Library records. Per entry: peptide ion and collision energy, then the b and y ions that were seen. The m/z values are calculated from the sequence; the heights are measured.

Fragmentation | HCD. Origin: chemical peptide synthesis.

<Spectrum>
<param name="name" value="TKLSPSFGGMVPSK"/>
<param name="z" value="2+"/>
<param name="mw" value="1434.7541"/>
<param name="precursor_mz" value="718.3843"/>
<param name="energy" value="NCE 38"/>
<MZ>147.11 230.15 234.14 331.20 343.23 430.27 527.32 618.33 675.35 822.42 909.45 1006.50 1093.53 1206.62</MZ>
<intensity>39 44 37 100 26 38 5 15 15 4 6 29 22 6</intensity>
<label>"y1" "b2" "y2" "y3" "b3" "y4" "b5" "y6" "y7" "y8" "y9" "y10" "y11" "y12"</label>
</Spectrum>

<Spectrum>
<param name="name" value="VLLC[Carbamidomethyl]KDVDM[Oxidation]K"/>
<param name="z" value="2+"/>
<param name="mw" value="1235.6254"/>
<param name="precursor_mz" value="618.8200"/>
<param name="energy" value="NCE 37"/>
<MZ>147.11 213.16 294.15 326.24 376.19 409.18 456.20 472.25 508.24 512.74 569.29 614.37 623.27 729.40 751.37 828.46 911.40 943.49 1024.48 1137.56</MZ>
<intensity>17 100 62 10 1 14 19 1 15 13 9 1 22 11 21 4 24 10 18 2</intensity>
<label>"y1" "b2" "y2" "b3" "y6^2" "y3" "y7^2" "b8^2" "y4" "y8^2" "y9^2" "b5" "y5" "b6" "y6" "b7" "y7" "b8" "y8" "y9"</label>
</Spectrum>

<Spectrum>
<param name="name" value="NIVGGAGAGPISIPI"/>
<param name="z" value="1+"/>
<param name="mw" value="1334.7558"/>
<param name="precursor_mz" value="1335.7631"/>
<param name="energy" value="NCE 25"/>
<MZ>228.13 229.15 327.20 342.24 384.22 429.27 441.25 512.28 569.30 639.41 640.34 696.43 697.36 794.42 824.49 907.50 952.55 994.53 1009.57 1107.62 1108.64 1204.67</MZ>
<intensity>1 4 3 1 1 1 1 9 5 15 34 13 35 3 7 51 2 35 8 100 4 1</intensity>
<label>"b2" "y2" "b3" "y3" "b4" "y4" "b5" "b6" "b7" "y6" "b8" "y7" "b9" "b10" "y9" "b11" "y11" "b12" "y12" "b13" "y13" "b14"</label>
</Spectrum>

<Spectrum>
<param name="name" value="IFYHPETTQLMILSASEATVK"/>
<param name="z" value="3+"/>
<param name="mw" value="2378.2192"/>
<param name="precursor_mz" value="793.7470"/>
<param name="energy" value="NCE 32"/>
<MZ>147.11 246.18 261.16 418.27 559.27 561.28 615.81 634.34 705.38 792.41 794.42 905.49 1017.01 1018.58 1117.53 1149.62 1230.62 1361.66 1474.74</MZ>
<intensity>14 4 2 8 17 4 14 18 15 44 100 32 7 15 31 9 30 19 3</intensity>
<label>"y1" "y2" "b2" "y4" "b9^2" "b4" "b10^2" "y6" "y7" "y8" "b13^2" "y9" "b18^2" "y10" "b9" "y11" "b10" "b11" "b12"</label>
</Spectrum>

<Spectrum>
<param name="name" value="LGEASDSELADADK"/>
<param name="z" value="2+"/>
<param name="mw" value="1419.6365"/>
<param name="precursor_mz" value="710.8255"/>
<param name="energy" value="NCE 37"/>
<MZ>147.11 171.11 262.14 300.16 333.18 371.19 381.19 424.70 448.20 458.22 482.22 519.24 573.25 632.33 654.28 660.28 761.37 789.33 848.40 963.43 1050.46 1121.50 1250.54 1307.56</MZ>
<intensity>27 100 39 71 66 12 1 1 67 2 2 71 2 43 1 1 14 5 34 21 35 19 2 11</intensity>
<label>"y1" "b2" "y2" "b3" "y3" "b4" "y7^2" "y8^2" "y4" "b5" "y9^2" "y5" "b6" "y6" "y13^2" "b7" "y7" "b8" "y8" "y9" "y10" "y11" "y12" "y13"</label>
</Spectrum>

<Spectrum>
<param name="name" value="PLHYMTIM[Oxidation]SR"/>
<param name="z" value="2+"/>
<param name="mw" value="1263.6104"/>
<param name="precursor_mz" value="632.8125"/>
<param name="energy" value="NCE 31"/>
<MZ>175.12 211.14 262.15 348.20 409.19 511.27 522.27 527.74 584.29 623.32 642.31 743.35 754.36 917.42 1054.48 1167.56</MZ>
<intensity>8 5 2 25 2 7 3 100 13 17 3 2 45 69 17 2</intensity>
<label>"y1" "b2" "y2" "b3" "y3" "b4" "y4" "y8^2" "y9^2" "y5" "b5" "b6" "y6" "y7" "y8" "y9"</label>
</Spectrum>

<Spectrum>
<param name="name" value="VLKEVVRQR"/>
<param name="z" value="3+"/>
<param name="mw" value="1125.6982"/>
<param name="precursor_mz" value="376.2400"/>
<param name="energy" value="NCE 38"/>
<MZ>175.12 303.18 329.21 393.73 457.78 514.32 558.35 786.46</MZ>
<intensity>93 13 28 29 100 74 10 10</intensity>
<label>"y1" "y2" "y5^2" "y6^2" "y7^2" "y8^2" "y4" "y6"</label>
</Spectrum>

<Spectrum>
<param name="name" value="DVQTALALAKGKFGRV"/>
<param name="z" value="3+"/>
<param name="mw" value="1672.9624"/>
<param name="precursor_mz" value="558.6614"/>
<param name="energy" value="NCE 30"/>
<MZ>118.09 215.10 274.19 303.69 331.21 332.20 343.16 396.25 431.77 444.21 478.28 488.31 515.25 523.83 580.37 606.37 615.89 663.39 666.41 672.39 730.44 791.49 862.53 975.61 1046.65 1159.73 1230.77</MZ>
<intensity>1 25 1 1 2 2 10 3 5 3 5 10 1 20 30 2 40 15 100 4 89 6 6 3 4 1 1</intensity>
<label>"y1" "b2" "y2" "y5^2" "y3" "y6^2" "b3" "y7^2" "y8^2" "b4" "y4" "y9^2" "b5" "y10^2" "y11^2" "y5" "y12^2" "y6" "y13^2" "b13^2" "y14^2" "y7" "y8" "y9" "y10" "y11" "y12"</label>
</Spectrum>

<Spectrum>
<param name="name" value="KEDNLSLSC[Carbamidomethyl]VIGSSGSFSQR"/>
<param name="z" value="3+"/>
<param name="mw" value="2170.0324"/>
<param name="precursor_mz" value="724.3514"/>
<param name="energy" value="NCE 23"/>
<MZ>175.12 390.21 428.20 456.71 513.25 537.28 573.78 600.30 624.31 630.32 642.80 658.83 681.33 686.32 687.33 702.35 768.36 800.41 855.40 887.45 891.42 912.42 1025.50 1047.48 1146.55</MZ>
<intensity>11 16 5 5 25 6 28 6 13 24 3 18 47 5 6 14 31 9 30 4 10 100 25 12 42</intensity>
<label>"y1" "y3" "y8^2" "y9^2" "y10^2" "y4" "b10^2" "b5" "y5" "b11^2" "y12^2" "b12^2" "y6" "y13^2" "b6" "b13^2" "y7" "b7" "y8" "b8" "b17^2" "y9" "y10" "b9" "b10"</label>
</Spectrum>

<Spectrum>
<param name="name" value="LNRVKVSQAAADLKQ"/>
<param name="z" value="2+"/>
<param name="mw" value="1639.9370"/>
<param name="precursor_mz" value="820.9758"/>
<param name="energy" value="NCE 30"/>
<MZ>147.08 275.17 384.24 388.26 483.30 503.28 534.32 569.84 574.32 611.40 627.35 645.36 683.89 710.47 747.94 925.56 931.48 996.59 1030.55 1067.63 1138.67 1253.70 1366.78</MZ>
<intensity>17 50 5 37 5 5 7 6 6 11 100 7 35 17 79 9 6 9 6 18 12 81 34</intensity>
<label>"y1" "y2" "b3" "y3" "b4" "y4" "b10^2" "b11^2" "y5" "b5" "b12^2" "y6" "b13^2" "b6" "b14^2" "b8" "y9" "b9" "y10" "b10" "b11" "b12" "b13"</label>
</Spectrum>

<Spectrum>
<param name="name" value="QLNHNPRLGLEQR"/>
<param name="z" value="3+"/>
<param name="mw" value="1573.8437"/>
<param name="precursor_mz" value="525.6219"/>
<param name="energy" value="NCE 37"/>
<MZ>175.12 303.18 432.22 436.26 484.79 541.81 602.33 610.34 667.36 715.41 723.90</MZ>
<intensity>34 34 11 3 75 65 26 56 100 24 16</intensity>
<label>"y1" "y2" "y3" "y7^2" "y8^2" "y9^2" "y5" "y10^2" "y11^2" "y6" "y12^2"</label>
</Spectrum>

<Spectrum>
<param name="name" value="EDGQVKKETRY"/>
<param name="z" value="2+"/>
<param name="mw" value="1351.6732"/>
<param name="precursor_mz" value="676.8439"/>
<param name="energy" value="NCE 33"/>
<MZ>245.08 430.16 439.23 462.27 529.23 554.81 568.27 586.31 612.32 696.37 824.46 914.46 923.53</MZ>
<intensity>7 28 50 9 13 100 36 38 31 68 87 13 46</intensity>
<label>"b2" "b4" "y3" "y7^2" "b5" "y9^2" "y4" "b10^2" "y10^2" "y5" "y6" "b8" "y7"</label>
</Spectrum>